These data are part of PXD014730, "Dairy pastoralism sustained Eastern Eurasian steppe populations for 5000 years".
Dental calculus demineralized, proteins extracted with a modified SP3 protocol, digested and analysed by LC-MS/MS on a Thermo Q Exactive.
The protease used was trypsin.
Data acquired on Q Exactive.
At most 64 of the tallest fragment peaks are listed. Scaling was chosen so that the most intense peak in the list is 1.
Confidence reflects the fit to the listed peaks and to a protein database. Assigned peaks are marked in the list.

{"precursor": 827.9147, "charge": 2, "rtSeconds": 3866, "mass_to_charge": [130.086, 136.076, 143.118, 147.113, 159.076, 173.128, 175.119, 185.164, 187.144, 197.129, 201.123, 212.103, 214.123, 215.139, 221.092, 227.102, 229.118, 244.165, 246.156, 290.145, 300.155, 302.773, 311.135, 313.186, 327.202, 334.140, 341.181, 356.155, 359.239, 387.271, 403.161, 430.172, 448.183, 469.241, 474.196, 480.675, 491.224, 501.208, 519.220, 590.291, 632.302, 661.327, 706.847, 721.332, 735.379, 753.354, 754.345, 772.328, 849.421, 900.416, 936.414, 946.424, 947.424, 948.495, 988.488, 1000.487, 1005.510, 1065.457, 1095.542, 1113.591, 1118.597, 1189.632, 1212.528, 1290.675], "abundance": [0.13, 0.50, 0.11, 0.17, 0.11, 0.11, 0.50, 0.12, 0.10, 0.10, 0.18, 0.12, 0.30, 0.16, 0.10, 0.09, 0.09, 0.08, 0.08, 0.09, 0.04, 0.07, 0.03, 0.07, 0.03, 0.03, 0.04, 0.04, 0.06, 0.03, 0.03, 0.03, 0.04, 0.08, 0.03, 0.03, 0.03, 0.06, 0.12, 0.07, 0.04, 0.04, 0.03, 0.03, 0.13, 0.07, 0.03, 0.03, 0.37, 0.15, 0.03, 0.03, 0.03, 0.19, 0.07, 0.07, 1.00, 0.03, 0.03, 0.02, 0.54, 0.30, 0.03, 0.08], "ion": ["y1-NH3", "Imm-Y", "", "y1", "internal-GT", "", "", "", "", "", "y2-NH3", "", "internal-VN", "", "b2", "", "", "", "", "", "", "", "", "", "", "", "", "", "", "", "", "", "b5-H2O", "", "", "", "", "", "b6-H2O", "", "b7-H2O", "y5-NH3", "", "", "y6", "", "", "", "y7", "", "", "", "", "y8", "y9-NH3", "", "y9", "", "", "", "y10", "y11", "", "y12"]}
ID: YGSGTALGVNGW(diox)ELAK (85%); alternatively another sequence or form (15%)
Mods: dioxidation on W12 | Theoretical neutral mass: 1653.7998 Da | Precursor error: +9.1 ppm | Matched intensity: 58% | Cleavages seen: 9 of 15 | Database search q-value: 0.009 | Order not fixed by the main ion series: Y1-G2, S3-G4, G11-A15